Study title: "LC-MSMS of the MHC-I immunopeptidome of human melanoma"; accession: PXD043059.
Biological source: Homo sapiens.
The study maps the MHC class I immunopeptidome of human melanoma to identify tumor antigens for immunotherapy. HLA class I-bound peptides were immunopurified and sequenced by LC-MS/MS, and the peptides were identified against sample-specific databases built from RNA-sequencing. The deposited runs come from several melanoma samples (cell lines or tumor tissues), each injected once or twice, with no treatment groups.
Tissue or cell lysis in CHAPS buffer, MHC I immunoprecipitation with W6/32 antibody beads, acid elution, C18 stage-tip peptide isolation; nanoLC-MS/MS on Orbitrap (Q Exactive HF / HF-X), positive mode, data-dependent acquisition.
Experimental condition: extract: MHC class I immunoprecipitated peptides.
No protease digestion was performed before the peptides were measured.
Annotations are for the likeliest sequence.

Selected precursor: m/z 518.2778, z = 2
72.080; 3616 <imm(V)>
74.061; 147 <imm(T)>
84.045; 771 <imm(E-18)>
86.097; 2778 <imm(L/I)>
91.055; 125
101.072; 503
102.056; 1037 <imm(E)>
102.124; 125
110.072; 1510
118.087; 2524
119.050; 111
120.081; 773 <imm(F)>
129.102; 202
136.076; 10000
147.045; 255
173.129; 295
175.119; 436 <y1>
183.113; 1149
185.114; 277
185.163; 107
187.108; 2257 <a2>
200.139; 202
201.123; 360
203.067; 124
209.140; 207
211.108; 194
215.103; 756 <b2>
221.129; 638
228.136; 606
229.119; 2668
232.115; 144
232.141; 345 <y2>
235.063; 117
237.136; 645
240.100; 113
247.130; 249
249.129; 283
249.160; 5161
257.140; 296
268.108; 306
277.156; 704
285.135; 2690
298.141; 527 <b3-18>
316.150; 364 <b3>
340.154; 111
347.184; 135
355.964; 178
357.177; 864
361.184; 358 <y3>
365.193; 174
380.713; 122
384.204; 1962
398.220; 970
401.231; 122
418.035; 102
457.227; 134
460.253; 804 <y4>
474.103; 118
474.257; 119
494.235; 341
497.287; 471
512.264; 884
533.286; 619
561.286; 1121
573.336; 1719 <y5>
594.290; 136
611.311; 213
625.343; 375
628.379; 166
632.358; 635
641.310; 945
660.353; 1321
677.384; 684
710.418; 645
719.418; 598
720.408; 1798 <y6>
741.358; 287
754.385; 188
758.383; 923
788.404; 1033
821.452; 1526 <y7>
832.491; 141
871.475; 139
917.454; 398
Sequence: DVTFLVEGR
ID confidence: 99%
Alternatives: -
PTMs: none
Theoretical neutral mass: 1034.5397 Da
Precursor error: +1.3 ppm
Matched intensity: 28%
Bond coverage: 7 of 8
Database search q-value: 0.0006
Protein match: Ankyrin repeat- and BTB/POZ domain-containing protein 3 (ABTB3, A6QL63)
Location: 924-932
Neutral mass: 1034.541 Da
Residues whose order the peaks leave open: D1-V2